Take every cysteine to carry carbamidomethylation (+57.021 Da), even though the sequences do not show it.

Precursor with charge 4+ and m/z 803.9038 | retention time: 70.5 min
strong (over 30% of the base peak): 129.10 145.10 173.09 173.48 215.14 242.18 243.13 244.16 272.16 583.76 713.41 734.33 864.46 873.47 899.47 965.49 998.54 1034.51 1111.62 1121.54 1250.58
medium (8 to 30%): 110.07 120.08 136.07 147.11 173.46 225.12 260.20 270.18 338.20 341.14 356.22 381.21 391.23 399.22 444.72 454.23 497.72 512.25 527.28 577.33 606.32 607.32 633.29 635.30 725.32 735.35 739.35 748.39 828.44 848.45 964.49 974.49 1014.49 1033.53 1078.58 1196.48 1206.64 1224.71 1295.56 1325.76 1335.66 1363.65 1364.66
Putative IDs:
- TAVIDHHNYDVSDPGEHTLIVADPENLLK 0.99
Mods: none; Elemental formula: C141H218N38O48; Mass error: +2.3 ppm; Bonds covered: 16 of 28; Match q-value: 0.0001; Measured neutral mass: 3211.586 Da; Order taken from the database: T1-A2, I4-N8, Y9-D10, S12-D13, P14-H17, P24-E25, N26-L27
Fragment matches:
ion	m/z
y6+	713.41
y16++	873.47
b23++	1250.58
b2+	173.09
a2+	145.10
b10++	583.76
internal-TL	215.14
y2-H2O+	242.18
y9+	998.54
b13++	734.33
y1-H2O+	129.10
y8+	899.47
y4++	244.16
y10+	1111.62
b3+	272.16
y16-H2O++	864.46
y18-H2O++	965.49
y11+	1224.71
Imm-H	110.07
y1+	147.11
internal-PEN	341.14
b11++	633.29
y7+	828.44
y12+	1325.76
internal-AVID	399.22
internal-PENL	454.23
y18++	974.49
y2+	260.20
b13-H2O++	725.32
Imm-Y	136.07
b8++	444.72
Likely also present: ELIESGELENTFPK (2+, m/z 803.40): b2+ 243.13, b3+ 356.22, y3+ 391.23, y5+ 606.32, y7+ 848.45, y9+ 1034.51, y10+ 1121.54

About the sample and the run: In terms of species, the sample is from Labeo rohita. Recorded for this sample: material: intestine tissue; treatment: vehicle (PBS injection); time: 48 hours post infection. For digestion, trypsin was used. Instrument = Orbitrap Fusion; fragmentation = HCD.